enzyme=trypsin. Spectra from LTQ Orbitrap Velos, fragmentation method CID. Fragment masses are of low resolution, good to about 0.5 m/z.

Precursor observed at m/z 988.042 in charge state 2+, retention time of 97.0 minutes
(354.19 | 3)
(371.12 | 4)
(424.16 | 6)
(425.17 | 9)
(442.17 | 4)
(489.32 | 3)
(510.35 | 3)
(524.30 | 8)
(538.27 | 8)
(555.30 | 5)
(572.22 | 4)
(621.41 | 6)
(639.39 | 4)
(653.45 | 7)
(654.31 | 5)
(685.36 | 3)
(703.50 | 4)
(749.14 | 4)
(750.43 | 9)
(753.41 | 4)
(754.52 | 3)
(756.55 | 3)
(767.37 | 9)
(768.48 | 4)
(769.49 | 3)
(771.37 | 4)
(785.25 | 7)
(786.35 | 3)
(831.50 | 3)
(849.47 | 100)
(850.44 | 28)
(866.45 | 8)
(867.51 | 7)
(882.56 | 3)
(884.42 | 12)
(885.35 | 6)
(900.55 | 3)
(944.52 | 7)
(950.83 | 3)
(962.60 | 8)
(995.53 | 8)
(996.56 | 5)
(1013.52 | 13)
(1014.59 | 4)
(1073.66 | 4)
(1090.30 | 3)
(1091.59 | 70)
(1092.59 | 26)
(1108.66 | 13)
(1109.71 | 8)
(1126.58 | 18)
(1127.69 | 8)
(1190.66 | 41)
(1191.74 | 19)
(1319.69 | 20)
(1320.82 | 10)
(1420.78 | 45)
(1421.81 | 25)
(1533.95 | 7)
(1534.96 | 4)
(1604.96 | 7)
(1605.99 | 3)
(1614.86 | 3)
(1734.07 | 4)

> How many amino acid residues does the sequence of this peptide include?
Its length is 17 residues.

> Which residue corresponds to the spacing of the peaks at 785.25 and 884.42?
The observed gap, 99.17, agrees with the residue mass of valine (V), 99.07.

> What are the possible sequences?
QLEAITEVEIPVEYTLK (high)

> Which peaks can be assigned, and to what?
y(7): 849.47
y(9): 1091.59
y(12): 1420.78
y(10): 1190.66
y(7) iso1: 850.44
y(9) iso1: 1092.59
y(12) iso1: 1421.81
y(11): 1319.69
y(10) iso1: 1191.74
b(10): 1126.58
b(9): 1013.52
b(10)-H2O: 1108.66
b(8): 884.42
y(11) iso1: 1320.82
b(4)-NH3: 425.17
b(7)-H2O: 767.37
b(8)-H2O: 866.45
b(10)-H2O iso1: 1109.71
b(10) iso1: 1127.69
b(9)-H2O: 995.53
b(5)-NH3: 538.27
y(8): 962.60
y(4): 524.30
y(14): 1604.96
y(13): 1533.95
b(7): 785.25
y(8)-H2O: 944.52
y(5): 653.45
b(8) iso1: 885.35
b(4)-H2O: 424.16
b(5): 555.30
b(4): 442.17
y(9)-H2O: 1073.66
b(9) iso1: 1014.59
y(13) iso1: 1534.96
b(3): 371.12
b(6)-NH3: 639.39
b(3)-NH3: 354.19
b(7) iso1: 786.35
y(7)-H2O: 831.50
y(14) iso1: 1605.99
b(14): 1614.86

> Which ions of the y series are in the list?
y4, y5, y7, y8, y9, y10, y11, y12, y13 and y14.

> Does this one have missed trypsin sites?
There are none.

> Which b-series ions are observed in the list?
b3, b4, b5, b7, b8, b9, b10 and b14.

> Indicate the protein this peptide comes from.
Uncharacterized protein (mhp464, Q600J1, Mesomycoplasma hyopneumoniae), residues 210 to 226.